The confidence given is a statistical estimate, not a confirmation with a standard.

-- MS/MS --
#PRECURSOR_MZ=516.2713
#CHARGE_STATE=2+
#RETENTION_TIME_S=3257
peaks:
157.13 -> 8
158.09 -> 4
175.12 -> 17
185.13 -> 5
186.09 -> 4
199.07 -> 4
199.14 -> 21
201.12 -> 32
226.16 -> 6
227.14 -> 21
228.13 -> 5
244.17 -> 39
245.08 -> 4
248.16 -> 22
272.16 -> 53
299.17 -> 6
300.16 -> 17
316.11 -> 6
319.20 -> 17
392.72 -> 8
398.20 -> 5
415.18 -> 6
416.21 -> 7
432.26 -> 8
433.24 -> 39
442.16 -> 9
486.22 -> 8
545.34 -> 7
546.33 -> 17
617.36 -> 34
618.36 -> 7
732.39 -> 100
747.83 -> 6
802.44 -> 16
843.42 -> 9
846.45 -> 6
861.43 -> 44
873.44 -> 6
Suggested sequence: [Carbamidomethyl]-LEDAINATK, probability 35%; alternatively [Carbamidomethyl]-IEDALNATK, probability 35%; alternatively [Carbamidomethyl]-LEDALNATK, probability 10%
Neutral mass: 1030.528 Da
Explained peaks for the first candidate: {"157.13": "AI-28 internal", "158.09": "NA-28 internal", "185.13": "AI internal", "186.09": "NA internal", "228.13": "IN internal", "245.08": "ED internal", "248.16": "y2", "272.16": "a2", "299.17": "AIN internal", "300.16": "b2", "316.11": "EDA internal", "319.20": "y3", "415.18": "b3", "416.21": "y4-17", "433.24": "y4", "486.22": "b4", "546.33": "y5", "617.36": "y6", "732.39": "y7", "843.42": "y8-18", "861.43": "y8"}

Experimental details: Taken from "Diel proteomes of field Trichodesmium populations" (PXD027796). The sample: organism: Trichodesmium; material: colonies of mixed morphology; setting: open ocean surface, subtropical Atlantic; extract: SDS protein extract, tryptic digest. Digestion enzyme: trypsin. The mass spectrometer was Q Exactive HF.